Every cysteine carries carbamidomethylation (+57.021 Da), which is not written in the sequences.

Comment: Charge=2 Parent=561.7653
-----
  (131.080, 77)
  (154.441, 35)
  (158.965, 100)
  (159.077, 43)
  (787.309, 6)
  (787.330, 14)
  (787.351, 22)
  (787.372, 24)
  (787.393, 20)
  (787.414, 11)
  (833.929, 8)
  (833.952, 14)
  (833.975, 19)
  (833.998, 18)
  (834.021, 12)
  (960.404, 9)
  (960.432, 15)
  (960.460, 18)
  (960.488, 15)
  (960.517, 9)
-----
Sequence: SALENTNAM[Oxidation]R
ID confidence: possible, 60%
Precursor neutral mass: 1121.516 Da
Assigned peaks:
-----
  (131.080, 77) = a2+
  (154.441, 35) = ?
  (158.965, 100) = ?
  (159.077, 43) = b2+
  (787.309, 6) = ?
  (787.330, 14) = ?
  (787.351, 22) = ?
  (787.372, 24) = y7-CH4SO+
  (787.393, 20) = ?
  (787.414, 11) = ?
  (833.929, 8) = ?
  (833.952, 14) = ?
  (833.975, 19) = ?
  (833.998, 18) = ?
  (834.021, 12) = ?
  (960.404, 9) = ?
  (960.432, 15) = ?
  (960.460, 18) = ?
  (960.488, 15) = ?
  (960.517, 9) = ?
-----

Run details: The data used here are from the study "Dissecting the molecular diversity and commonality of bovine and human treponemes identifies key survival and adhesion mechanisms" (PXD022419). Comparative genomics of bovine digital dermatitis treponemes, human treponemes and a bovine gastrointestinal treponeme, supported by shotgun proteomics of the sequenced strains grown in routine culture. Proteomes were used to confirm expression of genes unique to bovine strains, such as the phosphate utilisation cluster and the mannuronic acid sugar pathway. The sample: organism: Treponema pedis; material: cell pellet. The peptides come from proteins digested with trypsin. Tandem mass spectra were obtained on Q Exactive.